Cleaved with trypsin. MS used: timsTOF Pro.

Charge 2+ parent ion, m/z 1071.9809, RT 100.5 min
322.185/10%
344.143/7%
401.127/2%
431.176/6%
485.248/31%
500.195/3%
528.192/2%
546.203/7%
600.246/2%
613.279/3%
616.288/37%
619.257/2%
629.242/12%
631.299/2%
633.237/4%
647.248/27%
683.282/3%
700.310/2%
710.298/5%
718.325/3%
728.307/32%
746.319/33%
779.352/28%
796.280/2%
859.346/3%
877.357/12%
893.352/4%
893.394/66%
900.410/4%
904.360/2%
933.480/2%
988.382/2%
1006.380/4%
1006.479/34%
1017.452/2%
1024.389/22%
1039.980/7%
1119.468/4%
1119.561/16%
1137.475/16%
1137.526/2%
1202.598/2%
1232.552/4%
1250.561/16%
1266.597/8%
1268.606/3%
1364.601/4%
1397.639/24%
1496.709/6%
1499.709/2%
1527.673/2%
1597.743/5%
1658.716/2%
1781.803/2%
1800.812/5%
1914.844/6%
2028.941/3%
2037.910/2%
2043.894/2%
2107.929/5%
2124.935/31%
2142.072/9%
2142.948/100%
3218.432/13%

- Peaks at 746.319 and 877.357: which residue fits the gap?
  The residue mass of methionine (M) is 131.040, which matches the gap of 131.038.

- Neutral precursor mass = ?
  It is 2141.947 Da, since (m/z − 1.00728) × 2 gives that value.

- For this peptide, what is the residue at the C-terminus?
  Arginine, written R.

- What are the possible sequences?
  DLDSDTVMM[+15.9949]LINYMYFR (secure, 99%)

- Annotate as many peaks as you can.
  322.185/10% y2
344.143/7% b3
401.127/2% unknown
431.176/6% b4
485.248/31% y3
500.195/3% unknown
528.192/2% b5-18
546.203/7% b5
600.246/2% unknown
613.279/3% unknown
616.288/37% y4
619.257/2% a6
629.242/12% b6-18
631.299/2% unknown
633.237/4% unknown
647.248/27% b6
683.282/3% unknown
700.310/2% unknown
710.298/5% unknown
718.325/3% a7
728.307/32% b7-18
746.319/33% b7
779.352/28% y5
796.280/2% unknown
859.346/3% b8-18
877.357/12% b8
893.352/4% unknown
893.394/66% y6
900.410/4% y14(2+)
904.360/2% unknown
933.480/2% unknown
988.382/2% unknown
1006.380/4% b9-18
1006.479/34% y7
1017.452/2% unknown
1024.389/22% b9
1039.980/7% precursor-64(2+)
1119.468/4% b10-18
1119.561/16% y8
1137.475/16% b10
1137.526/2% unknown
1202.598/2% y9-64
1232.552/4% b11-18
1250.561/16% b11
1266.597/8% y9
1268.606/3% unknown
1364.601/4% b12
1397.639/24% y10
1496.709/6% y11
1499.709/2% unknown
1527.673/2% b13
1597.743/5% y12
1658.716/2% b14
1781.803/2% y14-18
1800.812/5% unknown
1914.844/6% y15
2028.941/3% unknown
2037.910/2% unknown
2043.894/2% unknown
2107.929/5% unknown
2124.935/31% unknown
2142.072/9% unknown
2142.948/100% precursor
3218.432/13% unknown

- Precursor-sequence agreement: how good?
  Computed m/z 1071.9809, giving 0.0 ppm error.

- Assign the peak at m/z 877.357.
  The ion b8 accounts for m/z 877.357: the first 8 residues (DLDSDTVM), charge 1+.